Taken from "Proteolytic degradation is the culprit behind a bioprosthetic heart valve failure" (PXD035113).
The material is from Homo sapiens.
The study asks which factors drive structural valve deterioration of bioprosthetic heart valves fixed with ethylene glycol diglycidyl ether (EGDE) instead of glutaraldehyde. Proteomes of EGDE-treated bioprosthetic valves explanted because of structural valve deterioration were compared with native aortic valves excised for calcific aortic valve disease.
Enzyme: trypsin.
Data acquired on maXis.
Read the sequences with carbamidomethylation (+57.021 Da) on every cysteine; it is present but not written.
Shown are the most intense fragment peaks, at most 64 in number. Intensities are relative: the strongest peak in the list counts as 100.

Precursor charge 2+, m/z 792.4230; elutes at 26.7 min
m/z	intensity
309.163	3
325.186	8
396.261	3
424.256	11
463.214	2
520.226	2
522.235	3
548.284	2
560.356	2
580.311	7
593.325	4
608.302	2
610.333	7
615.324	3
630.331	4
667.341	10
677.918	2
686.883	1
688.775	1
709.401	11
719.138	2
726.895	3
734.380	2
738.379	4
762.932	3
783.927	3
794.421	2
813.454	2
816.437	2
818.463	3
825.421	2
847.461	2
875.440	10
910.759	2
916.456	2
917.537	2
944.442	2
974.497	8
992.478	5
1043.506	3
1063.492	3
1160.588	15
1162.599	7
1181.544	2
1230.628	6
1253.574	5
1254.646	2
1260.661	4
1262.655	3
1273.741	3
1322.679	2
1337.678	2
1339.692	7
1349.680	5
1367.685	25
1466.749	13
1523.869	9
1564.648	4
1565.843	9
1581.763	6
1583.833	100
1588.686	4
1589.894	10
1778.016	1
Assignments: b3 = 325.19 | a4 = 396.26 | b4 = 424.26 | y5 = 580.31 | b5 = 610.33 | y11²⁺ = 630.33 | y6 = 667.34 | y12²⁺ = 686.88 | b6 = 709.40 | y7 = 738.38 | y8 = 875.44 | y9 = 974.50 | y10 = 1160.59 | b11 = 1230.63 | a12 = 1339.69 | b12-H2O = 1349.68 | b12 = 1367.69 | b13 = 1466.75 | precursor = 1583.83
Putative IDs:
- NPLVWVHASPEHVV, probability 99%
PTMs: none
Molecular formula: C74H110N20O19
Theoretical neutral mass: 1582.8256 Da
Precursor error: +3.7 ppm
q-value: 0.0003
Protein: Inter-alpha-trypsin inhibitor heavy chain H4 (ITIH4, Q14624)
Protein's organism: Homo sapiens
Peptide ends: one end was not made by the enzyme
Order not shown by the fragments: N1-P2, P10-E11